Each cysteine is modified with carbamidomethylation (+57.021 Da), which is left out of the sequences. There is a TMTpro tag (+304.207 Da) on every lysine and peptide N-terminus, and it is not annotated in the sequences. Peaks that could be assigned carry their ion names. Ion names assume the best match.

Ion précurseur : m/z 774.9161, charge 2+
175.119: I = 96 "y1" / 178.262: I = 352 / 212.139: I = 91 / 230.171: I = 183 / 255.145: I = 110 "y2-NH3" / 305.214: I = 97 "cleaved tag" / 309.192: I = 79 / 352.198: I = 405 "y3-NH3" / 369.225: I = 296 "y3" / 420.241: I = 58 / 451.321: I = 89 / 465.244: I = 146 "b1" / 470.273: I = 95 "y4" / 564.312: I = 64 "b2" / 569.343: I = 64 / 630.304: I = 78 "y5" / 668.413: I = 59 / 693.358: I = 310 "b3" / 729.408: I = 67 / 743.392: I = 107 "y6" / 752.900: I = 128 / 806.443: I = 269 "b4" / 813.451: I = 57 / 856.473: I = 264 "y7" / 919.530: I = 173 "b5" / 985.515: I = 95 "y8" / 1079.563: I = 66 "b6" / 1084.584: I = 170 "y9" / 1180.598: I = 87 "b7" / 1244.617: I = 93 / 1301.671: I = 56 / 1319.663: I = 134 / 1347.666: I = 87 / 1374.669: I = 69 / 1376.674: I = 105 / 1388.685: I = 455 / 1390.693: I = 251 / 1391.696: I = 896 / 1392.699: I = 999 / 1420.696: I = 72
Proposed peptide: CVEILCTPPR - 99%
Mods: only the fixed ones | Elemental formula: C60[13C]7H114N16[15N]2O19S2 | Backbone bonds with an ion: 8 of 9 | Taxon: Mus musculus

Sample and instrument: The sample comes from Mus musculus. The sample: material: heart. The digest was prepared with trypsin. The instrument was Orbitrap Fusion Lumos, and the fragmentation method was HCD.